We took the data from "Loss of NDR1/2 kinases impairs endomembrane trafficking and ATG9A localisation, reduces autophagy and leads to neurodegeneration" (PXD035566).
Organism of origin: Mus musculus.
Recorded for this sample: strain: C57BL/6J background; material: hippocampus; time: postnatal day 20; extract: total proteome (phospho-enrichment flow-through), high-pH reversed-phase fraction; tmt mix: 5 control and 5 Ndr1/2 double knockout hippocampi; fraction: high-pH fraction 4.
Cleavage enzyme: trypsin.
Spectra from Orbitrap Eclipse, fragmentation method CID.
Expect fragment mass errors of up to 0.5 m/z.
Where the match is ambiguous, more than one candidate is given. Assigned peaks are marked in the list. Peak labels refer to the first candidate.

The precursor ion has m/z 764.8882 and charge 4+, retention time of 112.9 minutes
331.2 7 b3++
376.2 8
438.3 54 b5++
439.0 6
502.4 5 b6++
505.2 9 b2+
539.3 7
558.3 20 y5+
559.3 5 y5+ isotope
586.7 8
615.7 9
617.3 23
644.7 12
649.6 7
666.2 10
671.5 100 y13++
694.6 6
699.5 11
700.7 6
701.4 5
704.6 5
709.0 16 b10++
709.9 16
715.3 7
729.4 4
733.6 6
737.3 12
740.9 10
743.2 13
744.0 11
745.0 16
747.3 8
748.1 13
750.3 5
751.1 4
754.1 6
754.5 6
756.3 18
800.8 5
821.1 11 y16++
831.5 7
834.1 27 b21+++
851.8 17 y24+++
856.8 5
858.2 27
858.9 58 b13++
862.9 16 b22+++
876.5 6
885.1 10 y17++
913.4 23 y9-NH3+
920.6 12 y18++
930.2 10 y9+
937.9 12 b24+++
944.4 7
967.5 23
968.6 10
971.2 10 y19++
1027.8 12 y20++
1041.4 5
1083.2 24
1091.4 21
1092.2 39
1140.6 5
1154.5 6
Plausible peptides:
1. [+229.1629]-C[+57.0215]DRVDQLTAQLADLAARGEGESPQAR: very strong
Mods: a TMT 6/10/11-plex tag on the N-terminus and carbamidomethylation on C1; Calculated monoisotopic mass: 3055.5308 Da; Explained intensity: 48%; Bond coverage: 13 of 25; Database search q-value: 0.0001; Protein match: Vinculin (Vcl, Q64727); Species: Mus musculus; Residues whose order the peaks leave open: C1-D2, V4-D5, L11-D13, L14-R17, G18-E21, P23-Q24, A25-R26